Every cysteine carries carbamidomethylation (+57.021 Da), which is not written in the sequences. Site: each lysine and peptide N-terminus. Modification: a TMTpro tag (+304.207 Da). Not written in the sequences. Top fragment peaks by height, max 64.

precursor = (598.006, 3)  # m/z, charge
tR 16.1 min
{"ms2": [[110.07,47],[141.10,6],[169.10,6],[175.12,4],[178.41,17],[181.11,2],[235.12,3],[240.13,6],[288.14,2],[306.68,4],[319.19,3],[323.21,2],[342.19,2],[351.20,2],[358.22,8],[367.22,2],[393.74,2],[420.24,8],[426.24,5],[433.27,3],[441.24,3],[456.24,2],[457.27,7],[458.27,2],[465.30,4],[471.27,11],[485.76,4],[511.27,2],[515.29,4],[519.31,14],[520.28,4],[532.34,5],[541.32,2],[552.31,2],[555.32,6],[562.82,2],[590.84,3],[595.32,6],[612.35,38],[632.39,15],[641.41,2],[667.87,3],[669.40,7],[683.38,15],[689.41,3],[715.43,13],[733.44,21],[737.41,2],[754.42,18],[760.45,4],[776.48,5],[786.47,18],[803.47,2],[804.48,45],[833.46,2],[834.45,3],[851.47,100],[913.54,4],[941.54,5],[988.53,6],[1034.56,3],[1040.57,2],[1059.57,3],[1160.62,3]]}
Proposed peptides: {"DVLTAHPAAPGPVSR": "99%"}
Elemental formula: C73[13C]7H131N21[15N]2O23; Theoretical neutral mass: 1790.9964 Da; Explained intensity: 83%; Cleavages seen: 12 of 14; Source protein: SUN domain-containing protein 1 (SUN1, O94901); Position in protein: 196-210; Protein's organism: Homo sapiens; Precursor neutral mass: 1790.996 Da
Fragment assignments: [(175.12, "y1"), (458.27, "y4"), (515.29, "y5"), (612.35, "y6"), (306.68, "y6 2+"), (683.38, "y7"), (342.19, "y7 2+"), (754.42, "y8"), (851.47, "y9"), (426.24, "y9 2+"), (988.53, "y10"), (1059.57, "y11"), (1160.62, "y12"), (420.24, "b1"), (519.31, "b2"), (632.39, "b3"), (733.44, "b4"), (804.48, "b5"), (941.54, "b6"), (471.27, "b6 2+"), (555.32, "b8 2+"), (590.84, "b9 2+"), (667.87, "b11 2+"), (441.24, "y4-NH3"), (595.32, "y6-NH3"), (833.46, "y9-H2O"), (834.45, "y9-NH3"), (485.76, "y10-H2O 2+"), (715.43, "b4-H2O"), (786.47, "b5-H2O"), (776.48, "a5"), (913.54, "a6"), (141.10, "internal PA-CO"), (169.10, "internal PA"), (235.12, "internal HP"), (240.13, "internal PAA"), (351.20, "internal PGPV"), (110.07, "imm. H")]

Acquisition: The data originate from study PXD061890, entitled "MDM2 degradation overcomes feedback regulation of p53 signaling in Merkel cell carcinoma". Taxon: Homo sapiens. Protease used: trypsin. Mass spectrometer Orbitrap Fusion Lumos, fragmentation HCD.